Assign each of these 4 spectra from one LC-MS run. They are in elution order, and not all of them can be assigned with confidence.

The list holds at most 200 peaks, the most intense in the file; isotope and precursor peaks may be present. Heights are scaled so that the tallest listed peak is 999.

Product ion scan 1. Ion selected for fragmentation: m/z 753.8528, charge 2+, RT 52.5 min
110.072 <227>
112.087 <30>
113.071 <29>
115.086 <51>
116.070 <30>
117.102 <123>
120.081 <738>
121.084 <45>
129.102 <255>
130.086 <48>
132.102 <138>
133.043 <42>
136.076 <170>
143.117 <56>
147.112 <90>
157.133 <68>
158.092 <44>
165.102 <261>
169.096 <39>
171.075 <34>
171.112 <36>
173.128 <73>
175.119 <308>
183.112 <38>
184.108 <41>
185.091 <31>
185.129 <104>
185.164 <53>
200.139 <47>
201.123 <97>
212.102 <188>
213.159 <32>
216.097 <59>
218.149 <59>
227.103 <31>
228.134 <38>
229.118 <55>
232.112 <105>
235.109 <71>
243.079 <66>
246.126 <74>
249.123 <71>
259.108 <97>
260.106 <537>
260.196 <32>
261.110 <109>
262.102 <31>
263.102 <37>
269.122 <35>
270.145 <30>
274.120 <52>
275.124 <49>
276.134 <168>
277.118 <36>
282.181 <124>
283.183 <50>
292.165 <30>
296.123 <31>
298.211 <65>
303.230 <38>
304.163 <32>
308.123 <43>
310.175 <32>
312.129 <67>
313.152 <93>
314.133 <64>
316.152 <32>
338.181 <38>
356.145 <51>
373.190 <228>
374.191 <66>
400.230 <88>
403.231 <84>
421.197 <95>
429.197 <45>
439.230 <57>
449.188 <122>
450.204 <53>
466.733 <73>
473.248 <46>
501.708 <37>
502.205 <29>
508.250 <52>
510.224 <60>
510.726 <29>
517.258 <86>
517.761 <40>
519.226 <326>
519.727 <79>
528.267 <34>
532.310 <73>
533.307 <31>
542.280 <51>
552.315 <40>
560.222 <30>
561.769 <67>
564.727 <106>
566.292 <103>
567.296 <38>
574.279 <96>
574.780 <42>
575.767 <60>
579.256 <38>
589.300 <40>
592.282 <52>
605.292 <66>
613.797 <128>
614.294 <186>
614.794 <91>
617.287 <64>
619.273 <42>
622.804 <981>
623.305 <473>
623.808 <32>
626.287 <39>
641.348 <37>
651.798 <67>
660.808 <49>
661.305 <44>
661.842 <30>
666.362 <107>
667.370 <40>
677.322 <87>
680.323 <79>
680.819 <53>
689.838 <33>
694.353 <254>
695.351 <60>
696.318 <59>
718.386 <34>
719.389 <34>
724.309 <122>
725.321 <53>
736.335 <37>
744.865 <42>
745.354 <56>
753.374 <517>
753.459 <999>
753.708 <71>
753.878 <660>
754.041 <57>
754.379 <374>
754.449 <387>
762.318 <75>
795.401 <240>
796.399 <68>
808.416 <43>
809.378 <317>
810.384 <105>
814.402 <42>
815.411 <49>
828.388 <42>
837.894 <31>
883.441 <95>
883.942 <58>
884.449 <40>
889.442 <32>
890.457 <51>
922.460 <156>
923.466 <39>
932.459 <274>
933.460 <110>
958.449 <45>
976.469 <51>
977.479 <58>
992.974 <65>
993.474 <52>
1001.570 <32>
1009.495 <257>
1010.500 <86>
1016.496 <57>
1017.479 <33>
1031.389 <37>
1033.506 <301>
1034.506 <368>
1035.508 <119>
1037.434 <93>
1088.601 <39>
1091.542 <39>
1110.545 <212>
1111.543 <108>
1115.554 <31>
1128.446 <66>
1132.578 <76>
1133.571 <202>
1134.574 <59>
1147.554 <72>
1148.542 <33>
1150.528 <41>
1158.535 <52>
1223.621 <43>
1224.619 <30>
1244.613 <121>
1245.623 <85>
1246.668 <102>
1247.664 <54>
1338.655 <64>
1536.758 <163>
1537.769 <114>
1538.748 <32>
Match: FDPNTHENLTYR
Confidence: 99%
Lower-ranked matches: none
Precursor error: +0.8 ppm | Explained intensity: 30% | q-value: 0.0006 | From protein: Plectin (PLEC, Q15149) | Location: 3650-3661 | Protein's organism: Homo sapiens | Measured neutral mass: 1505.691 Da | Termini: one end was not made by the enzyme | Stretches of unproven order: none
Explained peaks: y10++ = 622.804 | immonium F = 120.081 | y10++ 13C = 623.305 | y8 13C = 1034.506 | y1 = 175.119 | y8 = 1033.506 | y7 = 932.459 | y6 = 795.401 | immonium H = 110.072 | y10-NH3++ = 614.294 | immonium Y = 136.076 | y10-H2O++ = 613.797 | y10 = 1244.613 | y8 13C2 = 1035.508 | y7 13C = 933.460 | y5 = 666.362 | y9++ = 574.279 | int. PNT = 313.152 | y10-NH3++ 13C = 614.794 | y8++ = 517.258 | y10 13C = 1245.623 | y11++ = 680.323 | y7++ = 466.733 | y9 = 1147.554 | a2 = 235.109 | y6 13C = 796.399 | y3 = 439.230 | y11++ 13C = 680.819 | y8-H2O++ = 508.250 | immonium F 13C = 121.084 | y1-NH3 = 158.092 | y9++ 13C = 574.780 | y5 13C = 667.370 | y8++ 13C = 517.761 | y4 = 552.315 | y2 = 338.181 | int. PNTHE = 579.256 | b2 = 263.102 | y10++ 13C2 = 623.808 | immonium R-NH3 = 112.087

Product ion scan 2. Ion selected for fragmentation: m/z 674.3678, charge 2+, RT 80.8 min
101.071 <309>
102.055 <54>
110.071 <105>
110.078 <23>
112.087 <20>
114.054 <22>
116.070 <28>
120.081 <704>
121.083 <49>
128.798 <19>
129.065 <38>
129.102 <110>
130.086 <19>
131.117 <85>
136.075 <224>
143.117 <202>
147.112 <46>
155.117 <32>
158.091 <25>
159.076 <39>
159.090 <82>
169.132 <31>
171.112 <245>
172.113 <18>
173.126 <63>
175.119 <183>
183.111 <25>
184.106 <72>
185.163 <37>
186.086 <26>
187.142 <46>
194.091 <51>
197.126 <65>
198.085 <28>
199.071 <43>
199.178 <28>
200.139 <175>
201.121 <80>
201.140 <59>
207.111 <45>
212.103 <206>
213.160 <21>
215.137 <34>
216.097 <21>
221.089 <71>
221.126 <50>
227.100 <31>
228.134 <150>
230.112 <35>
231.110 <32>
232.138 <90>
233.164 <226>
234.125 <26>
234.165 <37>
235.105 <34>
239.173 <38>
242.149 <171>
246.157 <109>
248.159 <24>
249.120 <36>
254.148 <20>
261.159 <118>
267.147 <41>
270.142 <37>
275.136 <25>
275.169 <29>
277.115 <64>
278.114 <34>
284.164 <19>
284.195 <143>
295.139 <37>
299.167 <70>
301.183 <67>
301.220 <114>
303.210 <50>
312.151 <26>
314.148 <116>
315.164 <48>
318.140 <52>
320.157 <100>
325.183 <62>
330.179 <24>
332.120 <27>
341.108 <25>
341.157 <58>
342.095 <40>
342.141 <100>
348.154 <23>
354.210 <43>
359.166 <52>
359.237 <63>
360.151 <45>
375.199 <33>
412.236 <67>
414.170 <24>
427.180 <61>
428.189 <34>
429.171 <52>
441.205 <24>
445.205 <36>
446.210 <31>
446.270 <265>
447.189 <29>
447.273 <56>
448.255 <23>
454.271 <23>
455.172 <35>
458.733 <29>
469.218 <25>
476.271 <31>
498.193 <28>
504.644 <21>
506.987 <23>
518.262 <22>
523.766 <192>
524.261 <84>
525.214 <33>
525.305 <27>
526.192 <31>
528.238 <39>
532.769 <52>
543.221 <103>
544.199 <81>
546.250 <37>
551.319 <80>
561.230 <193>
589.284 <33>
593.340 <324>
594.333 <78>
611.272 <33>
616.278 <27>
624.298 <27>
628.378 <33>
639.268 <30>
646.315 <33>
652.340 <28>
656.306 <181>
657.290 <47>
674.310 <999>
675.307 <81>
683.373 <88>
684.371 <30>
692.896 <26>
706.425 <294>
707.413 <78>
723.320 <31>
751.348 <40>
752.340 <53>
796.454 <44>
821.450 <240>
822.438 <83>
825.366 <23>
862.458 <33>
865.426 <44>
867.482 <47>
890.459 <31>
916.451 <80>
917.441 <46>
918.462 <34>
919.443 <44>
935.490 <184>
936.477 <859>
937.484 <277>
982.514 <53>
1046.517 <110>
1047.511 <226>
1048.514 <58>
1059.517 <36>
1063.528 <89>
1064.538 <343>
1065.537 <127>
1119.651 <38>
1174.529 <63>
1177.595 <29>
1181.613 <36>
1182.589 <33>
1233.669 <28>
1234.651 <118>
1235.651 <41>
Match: LGLQN[Deamidated]DLFSLAR
Confidence: 95%
Lower-ranked matches: none
Precursor error: +1.2 ppm | Explained intensity: 44% | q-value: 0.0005 | From protein: Puromycin-sensitive aminopeptidase (NPEPPS, P55786) | Location: 616-627 | Protein's organism: Homo sapiens | Measured neutral mass: 1346.721 Da | Stretches of unproven order: none
Explained peaks: y8 = 936.477 | immonium F = 120.081 | y9 = 1064.538 | y5 = 593.340 | immonium Q = 101.071 | y6 = 706.425 | y8 13C = 937.484 | y4 = 446.270 | b2 = 171.112 | y7 = 821.450 | int. LF-CO = 233.164 | y9-NH3 = 1047.511 | a2 = 143.117 | y9-H2O++ = 523.766 | y1 = 175.119 | int. LQ = 242.149 | b3 = 284.195 | y9 13C = 1065.537 | int. LF = 261.159 | y11 = 1234.651 | y9-H2O = 1046.517 | y2 = 246.157 | y9-NH3++ = 524.261 | int. SL = 201.121 | y3 = 359.237 | y9-NH3 13C = 1048.514 | y4 13C = 447.273 | y9++ = 532.769 | immonium F 13C = 121.083 | int. FS-CO = 207.111 | y8-NH3 = 919.443 | y11 13C = 1235.651 | int. LF-CO 13C = 234.165 | int. FS = 235.105 | y8-H2O = 918.462 | b6-H2O = 624.298 | int. SL-H2O = 183.111 | y1-NH3 = 158.091 | immonium R-NH3 = 112.087 | b2 13C = 172.113

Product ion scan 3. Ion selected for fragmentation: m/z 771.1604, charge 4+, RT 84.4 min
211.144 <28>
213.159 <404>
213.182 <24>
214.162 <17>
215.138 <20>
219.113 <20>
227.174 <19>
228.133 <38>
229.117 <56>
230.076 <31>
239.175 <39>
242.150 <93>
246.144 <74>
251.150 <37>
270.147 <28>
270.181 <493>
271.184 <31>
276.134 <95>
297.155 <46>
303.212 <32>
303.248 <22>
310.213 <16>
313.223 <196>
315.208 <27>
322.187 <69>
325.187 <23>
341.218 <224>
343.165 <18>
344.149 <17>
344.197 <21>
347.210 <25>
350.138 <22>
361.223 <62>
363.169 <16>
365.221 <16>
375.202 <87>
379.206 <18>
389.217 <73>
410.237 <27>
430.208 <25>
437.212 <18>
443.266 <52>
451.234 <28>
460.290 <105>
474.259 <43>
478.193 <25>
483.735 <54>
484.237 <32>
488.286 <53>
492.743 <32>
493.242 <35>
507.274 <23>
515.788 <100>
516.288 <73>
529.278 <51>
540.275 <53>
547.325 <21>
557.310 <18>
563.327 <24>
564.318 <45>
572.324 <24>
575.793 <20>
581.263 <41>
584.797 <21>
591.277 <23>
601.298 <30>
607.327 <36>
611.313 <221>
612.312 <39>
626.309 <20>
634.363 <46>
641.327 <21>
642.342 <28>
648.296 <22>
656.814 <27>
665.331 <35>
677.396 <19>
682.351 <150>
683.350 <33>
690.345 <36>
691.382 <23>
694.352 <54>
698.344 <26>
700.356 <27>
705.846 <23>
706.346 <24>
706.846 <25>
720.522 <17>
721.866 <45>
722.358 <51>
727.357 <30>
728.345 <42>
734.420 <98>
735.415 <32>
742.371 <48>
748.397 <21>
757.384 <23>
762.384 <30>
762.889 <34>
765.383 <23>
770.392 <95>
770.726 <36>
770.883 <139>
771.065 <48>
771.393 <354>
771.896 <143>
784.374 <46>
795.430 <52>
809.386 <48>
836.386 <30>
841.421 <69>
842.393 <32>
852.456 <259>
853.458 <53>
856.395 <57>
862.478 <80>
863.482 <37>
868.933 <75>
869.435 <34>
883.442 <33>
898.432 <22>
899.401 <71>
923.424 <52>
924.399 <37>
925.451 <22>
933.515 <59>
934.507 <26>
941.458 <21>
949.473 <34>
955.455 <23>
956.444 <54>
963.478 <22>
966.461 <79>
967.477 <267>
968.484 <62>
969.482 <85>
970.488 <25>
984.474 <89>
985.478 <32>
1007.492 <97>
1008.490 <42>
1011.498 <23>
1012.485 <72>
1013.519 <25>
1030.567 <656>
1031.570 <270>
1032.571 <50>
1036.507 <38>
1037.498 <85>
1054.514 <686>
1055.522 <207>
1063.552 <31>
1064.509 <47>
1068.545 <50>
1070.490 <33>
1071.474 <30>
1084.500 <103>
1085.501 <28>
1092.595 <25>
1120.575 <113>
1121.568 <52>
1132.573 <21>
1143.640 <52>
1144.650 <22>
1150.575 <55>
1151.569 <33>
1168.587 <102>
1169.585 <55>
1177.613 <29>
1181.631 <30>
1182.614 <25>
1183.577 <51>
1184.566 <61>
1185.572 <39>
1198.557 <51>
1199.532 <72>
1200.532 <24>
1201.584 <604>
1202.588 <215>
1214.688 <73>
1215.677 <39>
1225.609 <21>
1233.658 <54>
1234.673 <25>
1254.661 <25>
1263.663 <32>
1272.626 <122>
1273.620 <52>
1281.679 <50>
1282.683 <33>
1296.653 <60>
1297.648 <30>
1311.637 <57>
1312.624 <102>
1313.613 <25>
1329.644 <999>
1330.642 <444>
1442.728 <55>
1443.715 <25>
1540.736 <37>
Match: HIAQLAGNSDLILPVPAFNVINGGSH[Carbamidomethyl]AGNK
Confidence: 35%
Lower-ranked matches: none
Measured neutral mass: 3080.612 Da
Explained peaks: b11 = 1120.575 | b10 = 1007.492 | y4 = 389.217 | b3 = 322.187 | y14 = 1442.728 | b12 = 1233.658 | y8 = 784.374 | b6 = 634.363 | y14++ = 721.866 | b10 13C = 1008.490 | b2 = 251.150 | y7 = 727.357 | b21++ = 1092.595 | b5 = 563.327 | y10 = 1011.498 | b7 = 691.382 | y9 = 898.432

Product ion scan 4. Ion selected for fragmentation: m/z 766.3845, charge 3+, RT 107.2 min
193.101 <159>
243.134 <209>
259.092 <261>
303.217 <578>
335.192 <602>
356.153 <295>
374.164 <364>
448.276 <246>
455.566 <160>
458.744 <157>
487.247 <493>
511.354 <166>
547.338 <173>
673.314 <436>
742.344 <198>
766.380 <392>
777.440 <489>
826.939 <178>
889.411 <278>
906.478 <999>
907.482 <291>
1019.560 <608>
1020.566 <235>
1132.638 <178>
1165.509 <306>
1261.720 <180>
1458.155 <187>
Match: [Carbamidomethyl]-TSQIGESFEEILEETVISTK
Confidence: 75%
Lower-ranked matches: none
Measured neutral mass: 2296.132 Da
Explained peaks: y8 = 906.478 | y9 = 1019.560 | y3 = 335.192 | b4 = 487.247 | y7 = 777.440 | b6 = 673.314 | p+++ = 766.380 | b3 = 374.164 | b10 = 1165.509 | b3-H2O = 356.153 | y8 13C = 907.482 | b8-H2O = 889.411 | int. EE = 259.092 | y4 = 448.276 | y9 13C = 1020.566 | int. EI = 243.134 | b7-H2O = 742.344 | y10 = 1132.638 | y5 = 547.338

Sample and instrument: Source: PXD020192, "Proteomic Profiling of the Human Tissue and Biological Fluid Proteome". The sample analysed here came from Homo sapiens. Experimental condition: material: medulla oblongata; clinical group: normal. The digestion used trypsin. For these measurements the instrument was Q Exactive HF and fragmentation was done by HCD.